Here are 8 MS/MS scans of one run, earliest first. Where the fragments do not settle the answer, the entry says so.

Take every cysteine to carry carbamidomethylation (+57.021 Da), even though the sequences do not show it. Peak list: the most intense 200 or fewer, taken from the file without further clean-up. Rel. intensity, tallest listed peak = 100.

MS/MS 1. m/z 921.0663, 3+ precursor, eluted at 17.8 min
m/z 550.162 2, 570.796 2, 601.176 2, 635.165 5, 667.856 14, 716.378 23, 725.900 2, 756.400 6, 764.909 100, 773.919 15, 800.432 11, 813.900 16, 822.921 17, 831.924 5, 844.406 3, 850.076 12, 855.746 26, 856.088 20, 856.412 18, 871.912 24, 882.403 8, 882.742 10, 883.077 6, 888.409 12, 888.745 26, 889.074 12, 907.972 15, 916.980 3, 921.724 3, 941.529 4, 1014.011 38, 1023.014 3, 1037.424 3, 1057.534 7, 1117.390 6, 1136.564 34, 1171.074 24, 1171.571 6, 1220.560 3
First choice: S[+79.9663]HSGTSPDNTAPPPPPPRPQPSHS[+79.9663]R (0.30); else S[+79.9663]HSGTSPDNTAPPPPPPRPQPS[+79.9663]HSR (0.30); else SHS[+79.9663]GTSPDNTAPPPPPPRPQPS[+79.9663]HSR (0.10); else SHS[+79.9663]GTSPDNTAPPPPPPRPQPSHS[+79.9663]R (0.10); else none of these (0.20)
Localization is not certain.
Species: Homo sapiens
Ions assigned (top candidate): 764.909 -> y14-H3PO4 2+; 1014.011 -> y19-H3PO4 2+; 1136.564 -> y22-H3PO4 2+; 888.745 -> prec-H3PO4 3+ isotope; 716.378 -> y13-H3PO4 2+; 813.900 -> y14 2+; 907.972 -> y17-H3PO4 2+; 667.856 -> y12-H3PO4 2+; 888.409 -> prec-H3PO4 3+; 889.074 -> prec-H3PO4 3+ 2nd isotope; 800.432 -> y15-H3PO4 2+; 1057.534 -> y20-H3PO4 2+; 1117.390 -> b11-H2O; 1037.424 -> b11-H3PO4; 1220.560 -> y10-H2O; 570.796 -> y10-H3PO4 2+; 550.162 -> b5

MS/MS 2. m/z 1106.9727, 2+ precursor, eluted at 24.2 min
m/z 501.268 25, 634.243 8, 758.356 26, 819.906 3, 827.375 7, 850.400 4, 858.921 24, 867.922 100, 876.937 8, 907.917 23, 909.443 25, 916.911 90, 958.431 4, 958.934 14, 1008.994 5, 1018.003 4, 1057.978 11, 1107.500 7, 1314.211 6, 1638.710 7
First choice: AQT[+79.9663]PPGPSLSGSKS[+79.9663]PCPQEK (0.70); else AQT[+79.9663]PPGPSLSGS[+79.9663]KSPCPQEK (0.10); else AQT[+79.9663]PPGPSLS[+79.9663]GSKSPCPQEK (0.05); else none of these (0.15)
Localization is not certain.
Species: Homo sapiens
Ions assigned (top candidate): 867.922 -> y17-H3PO4 2+; 916.911 -> y17 2+; 758.356 -> y6; 501.268 -> y4; 907.917 -> y17-H2O 2+; 1057.978 -> prec-H3PO4 2+; 634.243 -> y11-NH3 2+; 1638.710 -> y15; 827.375 -> y7-H3PO4; 958.431 -> y18-H3PO4 2+

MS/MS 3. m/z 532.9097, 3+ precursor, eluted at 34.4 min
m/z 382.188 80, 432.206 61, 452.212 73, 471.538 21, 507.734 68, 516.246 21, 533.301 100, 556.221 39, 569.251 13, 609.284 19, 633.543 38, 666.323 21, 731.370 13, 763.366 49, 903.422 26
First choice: LAPWQAS[+79.9663]PPHPCR (0.99)
Mods: phosphorylation on S7 | Molecular formula: C68H102N21O20PS | Monoisotopic mass: 1595.7068 Da | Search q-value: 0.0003 | Species: Homo sapiens
Ions assigned: 382.188 -> y6 2+; 452.212 -> y8-H3PO4 2+; 432.206 -> y3; 763.366 -> y6; 556.221 -> y9-H2O 2+; 903.422 -> y8-H3PO4; 471.538 -> y11 3+; 666.323 -> y5; 516.246 -> y9-H3PO4 2+; 609.284 -> y10-H3PO4 2+; 569.251 -> y4

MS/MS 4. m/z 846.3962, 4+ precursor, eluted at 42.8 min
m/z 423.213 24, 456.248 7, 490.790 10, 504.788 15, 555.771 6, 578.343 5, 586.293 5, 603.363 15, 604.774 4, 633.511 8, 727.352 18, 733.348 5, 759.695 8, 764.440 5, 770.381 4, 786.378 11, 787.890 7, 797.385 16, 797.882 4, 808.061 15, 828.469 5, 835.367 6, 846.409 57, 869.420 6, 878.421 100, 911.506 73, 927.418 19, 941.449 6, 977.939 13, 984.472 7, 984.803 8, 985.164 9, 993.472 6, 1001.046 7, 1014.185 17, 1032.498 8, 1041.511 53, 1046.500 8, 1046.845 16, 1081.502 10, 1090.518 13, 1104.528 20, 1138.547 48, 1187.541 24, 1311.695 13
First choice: FSVIRPQT[+79.9663]PPPQTPSSCLTPVS[+79.9663]PGTSDGRR (0.65); else FSVIRPQT[+79.9663]PPPQTPSSCLT[+79.9663]PVSPGTSDGRR (0.15); else none of these (0.20)
Localization is not certain.
Ions assigned (top candidate): 878.421 -> y17-H3PO4 2+; 911.506 -> b8-H3PO4; 1041.511 -> y20-H3PO4 2+; 1138.547 -> y22-H3PO4 2+; 1187.541 -> y22 2+; 423.213 -> y8 2+; 927.418 -> y17 2+; 603.363 -> b5; 504.788 -> b9-H3PO4 2+; 977.939 -> y18 2+; 786.378 -> y15-H3PO4 2+; 1081.502 -> y20-H2O 2+; 759.695 -> y21 3+; 835.367 -> y15 2+; 828.469 -> b7; 604.774 -> y11 2+

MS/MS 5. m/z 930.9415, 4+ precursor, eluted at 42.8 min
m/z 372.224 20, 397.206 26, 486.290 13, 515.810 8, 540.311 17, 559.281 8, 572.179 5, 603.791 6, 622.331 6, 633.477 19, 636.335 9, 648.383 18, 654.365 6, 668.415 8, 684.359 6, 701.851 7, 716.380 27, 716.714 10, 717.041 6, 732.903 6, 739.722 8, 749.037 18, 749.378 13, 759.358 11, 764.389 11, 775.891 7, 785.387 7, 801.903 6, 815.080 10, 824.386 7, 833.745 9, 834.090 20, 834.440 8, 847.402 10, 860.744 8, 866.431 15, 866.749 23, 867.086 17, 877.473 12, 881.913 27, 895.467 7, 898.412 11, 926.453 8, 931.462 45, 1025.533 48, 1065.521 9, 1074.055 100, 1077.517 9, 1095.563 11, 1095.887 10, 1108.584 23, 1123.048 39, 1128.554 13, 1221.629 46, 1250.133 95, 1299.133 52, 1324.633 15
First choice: QLPALDGSLMGPES[+79.9663]PPAQEEEAPVS[+79.9663]PHKKPAPQK (0.65); else QLPALDGS[+79.9663]LMGPESPPAQEEEAPVS[+79.9663]PHKKPAPQK (0.25)
Localization is not certain.
Species: Homo sapiens
Ions assigned (top candidate): 1074.055 -> y20-H3PO4 2+; 1299.133 -> y24-H3PO4 2+; 1025.533 -> y19-H3PO4 2+; 1123.048 -> y20 2+; 397.206 -> internal PALD; 372.224 -> y3; 749.037 -> y20 3+; 648.383 -> y12-H3PO4 2+; 540.311 -> y5; 749.378 -> y20 3+ isotope; 877.473 -> b9-H2O; 764.389 -> b8-H2O; 1065.521 -> b11-H2O; 926.453 -> y16 2+; 515.810 -> y9 2+; 668.415 -> y6; 732.903 -> y13 2+

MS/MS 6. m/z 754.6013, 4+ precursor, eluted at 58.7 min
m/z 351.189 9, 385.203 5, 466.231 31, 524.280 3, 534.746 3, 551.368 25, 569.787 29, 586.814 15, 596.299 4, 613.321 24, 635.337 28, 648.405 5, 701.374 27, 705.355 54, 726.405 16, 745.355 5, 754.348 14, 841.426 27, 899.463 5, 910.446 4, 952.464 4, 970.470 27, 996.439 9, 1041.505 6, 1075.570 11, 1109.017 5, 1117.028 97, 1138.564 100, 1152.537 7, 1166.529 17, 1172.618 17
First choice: GSALGDLAPSRPPSFS[+79.9663]PCPAEDLFPGHR (0.60); else GSALGDLAPS[+79.9663]RPPSFSPCPAEDLFPGHR (0.15); else GSALGDLAPSRPPS[+79.9663]FSPCPAEDLFPGHR (0.10)
Localization is not certain.
Species: Homo sapiens
Ions assigned (top candidate): 1138.564 -> y10; 1117.028 -> y20-H3PO4 2+; 569.787 -> y10 2+; 970.470 -> y8; 841.426 -> y7; 613.321 -> y5; 726.405 -> y6; 351.189 -> y3-H2O; 1152.537 -> y21-H3PO4 2+; 1041.505 -> y9; 596.299 -> b7-H2O; 952.464 -> y8-H2O

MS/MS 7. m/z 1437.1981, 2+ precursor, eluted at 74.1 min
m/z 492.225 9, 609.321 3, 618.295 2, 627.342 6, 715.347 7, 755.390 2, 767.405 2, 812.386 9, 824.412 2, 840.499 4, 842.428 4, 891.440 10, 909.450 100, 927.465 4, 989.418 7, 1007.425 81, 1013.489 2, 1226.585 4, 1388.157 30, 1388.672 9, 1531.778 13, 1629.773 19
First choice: EAEALLQSMGLTPESPIVPPPMS[+79.9663]PSSK (0.60); else EAEALLQSMGLTPESPIVPPPMSPSS[+79.9663]K (0.15); else EAEALLQSMGLTPESPIVPPPMSPS[+79.9663]SK (0.15)
Localization is not certain.
Species: Homo sapiens
Ions assigned (top candidate): 909.450 -> y9-H3PO4; 1007.425 -> y9; 1629.773 -> y15; 1531.778 -> y15-H3PO4; 812.386 -> y8-H3PO4; 989.418 -> y9-H2O; 715.347 -> y7-H3PO4; 627.342 -> b6; 842.428 -> b8; 1226.585 -> b12-H2O; 609.321 -> b6-H2O; 618.295 -> y6-H3PO4; 755.390 -> b7; 824.412 -> b8-H2O

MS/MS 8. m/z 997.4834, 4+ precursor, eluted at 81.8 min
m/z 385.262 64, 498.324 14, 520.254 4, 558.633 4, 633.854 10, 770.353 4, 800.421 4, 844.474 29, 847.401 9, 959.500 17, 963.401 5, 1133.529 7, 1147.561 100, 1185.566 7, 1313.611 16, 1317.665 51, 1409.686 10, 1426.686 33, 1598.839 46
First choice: GLVGGQEEASQEAGLPAGAGPS[+79.9663]PTFPALGIGMDSCVIPLR (0.55); else GLVGGQEEASQEAGLPAGAGPSPT[+79.9663]FPALGIGMDSCVIPLR (0.05); else none of these (0.40)
Localization is not certain.
Ions assigned (top candidate): 1147.561 -> y10; 385.262 -> y3; 1317.665 -> y12; 1598.839 -> y15; 1426.686 -> b15; 844.474 -> y7; 959.500 -> y8; 1313.611 -> b14

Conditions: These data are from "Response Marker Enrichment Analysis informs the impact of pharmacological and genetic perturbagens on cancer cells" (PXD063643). Sample organism: Homo sapiens. Sample conditions: strain: MV4-11; material: acute myeloid leukaemia cell line cells; health: acute myeloid leukaemia; extract: phosphopeptide enrichment (TiO2). Cleaved with trypsin. The mass spectrometer was Q Exactive.